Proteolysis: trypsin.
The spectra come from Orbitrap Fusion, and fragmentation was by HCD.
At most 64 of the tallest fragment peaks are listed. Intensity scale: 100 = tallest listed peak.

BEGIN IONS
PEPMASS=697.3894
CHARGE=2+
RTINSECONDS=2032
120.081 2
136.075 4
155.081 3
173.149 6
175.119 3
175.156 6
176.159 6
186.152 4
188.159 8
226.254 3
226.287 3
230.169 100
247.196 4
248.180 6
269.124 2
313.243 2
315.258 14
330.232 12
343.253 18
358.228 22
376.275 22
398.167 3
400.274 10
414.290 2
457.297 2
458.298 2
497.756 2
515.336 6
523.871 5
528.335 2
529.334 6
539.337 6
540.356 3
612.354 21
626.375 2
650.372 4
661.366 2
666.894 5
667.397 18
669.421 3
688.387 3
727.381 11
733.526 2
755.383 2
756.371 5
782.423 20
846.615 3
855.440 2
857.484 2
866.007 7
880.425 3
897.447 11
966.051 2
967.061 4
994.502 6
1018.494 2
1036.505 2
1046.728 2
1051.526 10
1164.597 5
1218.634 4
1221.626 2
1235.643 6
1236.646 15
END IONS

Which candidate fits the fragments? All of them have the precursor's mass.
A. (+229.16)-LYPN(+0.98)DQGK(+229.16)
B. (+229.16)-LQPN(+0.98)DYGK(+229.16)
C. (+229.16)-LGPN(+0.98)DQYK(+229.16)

(+229.16)-LGPN(+0.98)DQYK(+229.16), listed as C. b and y ions matched to peaks: 4 for A, 4 for B and 14 for C.

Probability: 0.99
Peaks accounted for: 136.075 = imm(Y) | 230.169 = cleaved tag | 315.258 = a1 | 343.253 = b1 | 376.275 = y1 | 400.274 = b2 | 497.756 = y6++ | 539.337 = y2 | 612.354 = b4 | 650.372 = y3-NH3 | 667.397 = y3 | 688.387 = p-H2O++ | 727.381 = b5 | 782.423 = y4 | 855.440 = b6 | 880.425 = y5-NH3 | 897.447 = y5 | 994.502 = y6 | 1018.494 = b7 | 1051.526 = y7